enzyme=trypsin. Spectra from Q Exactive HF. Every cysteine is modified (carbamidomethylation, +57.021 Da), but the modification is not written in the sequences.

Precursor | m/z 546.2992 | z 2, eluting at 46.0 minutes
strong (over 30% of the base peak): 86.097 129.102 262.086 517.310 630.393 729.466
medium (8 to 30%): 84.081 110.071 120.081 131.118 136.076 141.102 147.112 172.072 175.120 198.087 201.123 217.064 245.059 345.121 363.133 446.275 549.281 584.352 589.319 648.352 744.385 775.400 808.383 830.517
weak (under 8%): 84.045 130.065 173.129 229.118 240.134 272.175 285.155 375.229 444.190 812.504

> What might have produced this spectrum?
M[+15.9949]NTVIAALSR
Estimated confidence: 99%

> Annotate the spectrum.
86.097 [Imm-L/I]; 173.129 [internal-TV-CO]; 175.120 [y1]; 198.087 [b2-CH4SO]; 201.123 [internal-TV]; 245.059 [b2-NH3]; 262.086 [b2]; 345.121 [b3-H2O]; 363.133 [b3]; 375.229 [y3]; 444.190 [b4-H2O]; 446.275 [y4]; 517.310 [y5]; 630.393 [y6]; 729.466 [y7]; 812.504 [y8-H2O]; 830.517 [y8]

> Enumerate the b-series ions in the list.
b2 and b3.

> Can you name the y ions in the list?
y1, y3, y4, y5, y6, y7 and y8.

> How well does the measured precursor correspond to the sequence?
The calculated m/z is 546.2975, so the error is +3.1 ppm.